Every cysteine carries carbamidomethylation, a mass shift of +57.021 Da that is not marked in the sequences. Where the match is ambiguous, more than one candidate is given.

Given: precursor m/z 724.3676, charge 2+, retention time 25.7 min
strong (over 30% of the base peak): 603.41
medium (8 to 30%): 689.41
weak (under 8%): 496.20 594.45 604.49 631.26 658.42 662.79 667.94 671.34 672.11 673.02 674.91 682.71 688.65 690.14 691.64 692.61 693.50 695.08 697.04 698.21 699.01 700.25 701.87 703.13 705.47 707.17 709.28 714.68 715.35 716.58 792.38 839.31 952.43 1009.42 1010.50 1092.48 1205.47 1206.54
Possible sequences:
#1 IEPVGCTCTIVAK [0.99]
Calculated monoisotopic mass: 1446.7211 Da; Share of listed intensity explained: 61%; Bond coverage: 3 of 12; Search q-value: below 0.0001; Protein match: inorganic diphosphatase (B2M23_08255, A0AAC9W335); Protein positions: 344-356; Organism: Eubacterium limosum; Observed mass: 1446.721 Da; Order not fixed by the main ion series: I1-E2, P3-V4, C6-K13
Peak labels: 603.41 y11^2 | 715.35 precursor-H2O^2 | 952.43 y8 | 1009.42 y9 | 1010.50 y9 iso1 | 1205.47 y11

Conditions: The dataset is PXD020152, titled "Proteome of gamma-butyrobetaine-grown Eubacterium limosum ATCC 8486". Organism of origin: Eubacterium limosum. Sample details: strain: ATCC 8486; genome: CP019962.1; material: cells; treatment: gamma-butyrobetaine as growth substrate; dose: 50 mM; medium: defined anaerobic low salt medium. Proteolysis: trypsin. For these measurements the instrument was Orbitrap Fusion. Fragment masses are of low resolution, good to about 0.5 m/z.